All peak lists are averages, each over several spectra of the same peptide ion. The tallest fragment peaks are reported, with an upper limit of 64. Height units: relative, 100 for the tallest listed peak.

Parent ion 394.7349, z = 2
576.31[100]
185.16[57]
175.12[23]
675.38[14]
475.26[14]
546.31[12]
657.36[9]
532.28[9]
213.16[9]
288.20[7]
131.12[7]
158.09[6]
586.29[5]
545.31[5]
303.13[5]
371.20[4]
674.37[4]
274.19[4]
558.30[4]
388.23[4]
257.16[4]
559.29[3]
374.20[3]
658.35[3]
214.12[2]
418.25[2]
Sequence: LVTSNVR
Reliability: very high, 99%
Competing matches: none close
Modifications: none
Chemical formula: C33H61N11O11
Calculated monoisotopic mass: 787.4552 Da
Matched intensity: 80%
Backbone bonds with an ion: 6 of 6
Stretches of unproven order: none
What each peak is: 158.09 y1-NH3, 175.12 y1, 185.16 a2, 213.16 b2, 214.12 int NV, 257.16 y2-NH3, 274.19 y2, 303.13 int TSN, 371.20 y3-NH3, 388.23 y3, 475.26 y4, 558.30 y5-H2O, 559.29 y5-NH3, 576.31 y5, 658.35 y6-NH3, 675.38 y6

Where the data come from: Taxon: Escherichia coli. The method of fragmentation was HCD.